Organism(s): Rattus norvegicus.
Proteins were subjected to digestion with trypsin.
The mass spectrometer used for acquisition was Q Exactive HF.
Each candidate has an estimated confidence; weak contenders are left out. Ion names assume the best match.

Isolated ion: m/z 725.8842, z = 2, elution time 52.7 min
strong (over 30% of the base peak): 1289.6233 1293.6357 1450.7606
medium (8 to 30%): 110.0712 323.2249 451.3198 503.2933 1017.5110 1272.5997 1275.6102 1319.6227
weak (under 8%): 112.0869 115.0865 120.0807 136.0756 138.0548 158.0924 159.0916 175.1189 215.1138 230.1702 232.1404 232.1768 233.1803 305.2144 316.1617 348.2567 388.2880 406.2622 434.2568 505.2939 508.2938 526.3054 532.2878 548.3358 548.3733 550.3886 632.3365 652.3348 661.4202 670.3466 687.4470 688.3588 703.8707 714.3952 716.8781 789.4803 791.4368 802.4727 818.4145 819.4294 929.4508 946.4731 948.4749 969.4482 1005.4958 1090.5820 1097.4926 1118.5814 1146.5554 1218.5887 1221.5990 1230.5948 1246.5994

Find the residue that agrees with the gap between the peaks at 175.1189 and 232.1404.
The spacing of 57.0215 matches glycine (G), whose residue mass is 57.0215.

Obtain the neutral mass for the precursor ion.
1449.754 Da; that is (m/z − 1.00728) times 2.

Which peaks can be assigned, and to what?
175.1189 is y1 +R, 232.1404 is y2 +G, 503.2933 is y5 +GLT, 632.3365 is y6 +E, 818.4145 is y7 +W, 946.4731 is y8 +Q, 1017.5110 is y9 +A, 434.2568 is b1 +(+304.21)-E, 505.2939 is b2 +A, 819.4294 is b4 +QW, 948.4749 is b5 +E, 1005.4958 is b6 +G, 1118.5814 is b7 +L, 158.0924 is y1-NH3, 215.1138 is y2-NH3, 316.1617 is y3-NH3, 929.4508 is y8-NH3, 406.2622 is a1, 791.4368 is a4, 1090.5820 is a7, 716.8781 is parent-H2O²⁺, 1450.7606 is parent, 112.0869 is immonium R-NH3, 159.0916 is immonium W, 305.2144 is cleaved tag

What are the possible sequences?
(+304.21)-EAQWEGLTGR (confidence 0.99)

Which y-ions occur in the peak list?
y1, y2, y5, y6, y7, y8 and y9.